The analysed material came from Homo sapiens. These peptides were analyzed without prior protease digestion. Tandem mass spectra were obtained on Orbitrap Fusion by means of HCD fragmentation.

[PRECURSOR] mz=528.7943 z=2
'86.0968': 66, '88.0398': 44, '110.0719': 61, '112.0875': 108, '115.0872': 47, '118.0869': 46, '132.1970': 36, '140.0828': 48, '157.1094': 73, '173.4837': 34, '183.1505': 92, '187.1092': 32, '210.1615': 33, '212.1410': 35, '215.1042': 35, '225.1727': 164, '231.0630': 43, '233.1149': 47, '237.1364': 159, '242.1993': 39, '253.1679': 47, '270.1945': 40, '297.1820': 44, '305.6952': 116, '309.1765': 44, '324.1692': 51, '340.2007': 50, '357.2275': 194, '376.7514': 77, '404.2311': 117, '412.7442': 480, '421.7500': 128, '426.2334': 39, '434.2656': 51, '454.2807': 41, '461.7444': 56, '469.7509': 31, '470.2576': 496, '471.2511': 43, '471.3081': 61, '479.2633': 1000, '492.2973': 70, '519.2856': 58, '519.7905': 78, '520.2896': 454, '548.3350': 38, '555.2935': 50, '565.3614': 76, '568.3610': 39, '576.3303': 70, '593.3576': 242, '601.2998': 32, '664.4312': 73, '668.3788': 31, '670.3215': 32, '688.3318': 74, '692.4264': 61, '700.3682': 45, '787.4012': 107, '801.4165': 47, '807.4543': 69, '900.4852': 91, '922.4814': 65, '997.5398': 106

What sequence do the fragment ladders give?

Precursor record: m/z 528.7943 | charge 2+ | neutral mass 1055.574 Da.

Reading from the C-terminal end, the y series starts at water plus a proton (19.018):
y1 118.0869: +99.0691 = V
y2 233.1149: +115.0280 = D
y? 700.3682: +467.2533 = an unread stretch
y? 787.4012: +87.0330 = S
y? 900.4852: +113.0840 = L/I
The last y ion falls 156.10 short of MH+, which corresponds to R

b fragments, read from the N-terminus, starting with one proton (1.007):
b2 270.1945: +269.1872 = possibly L/I + R (order not shown)
b3 357.2275: +87.0330 = S
b4 454.2807: +97.0532 = P

Given the precursor mass, the b ion at 454.2807 and the y ion at 233.1149 break bonds that are 370.19 apart: an unread stretch

That gives RLSP<370.19>DV; these steps do not settle the rest. Mass does not tell L from I, so L stands for either.

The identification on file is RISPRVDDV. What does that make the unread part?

The gap of 370.19 is RVD, calculated 370.196.
The whole peptide comes to 1055.572 Da, against 1055.574 measured.

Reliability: 99%
Fragment matches:
imm L/I 86.0968
imm D 88.0398
imm R-NH3 112.0875
y(1) 118.0869
y(2)-H2O 215.1042
internal-DD 231.0630
y(2) 233.1149
a(2) 242.1993
b(2)-NH3 253.1679
b(2) 270.1945
b(5)-NH3++ 297.1820
b(5)++ 305.6952
b(3)-NH3 340.2007
b(3) 357.2275
b(7)-NH3++ 404.2311
b(7)++ 412.7442
b(4) 454.2807
b(8)-NH3++ 461.7444
b(8)++ 470.2576
p-H2O++ 519.7905
p-NH3++ 520.2896
b(5)-NH3 593.3576
b(6)-NH3 692.4264
y(6) 700.3682
y(7) 787.4012
b(7)-NH3 807.4543
y(8) 900.4852
b(8)-NH3 922.4814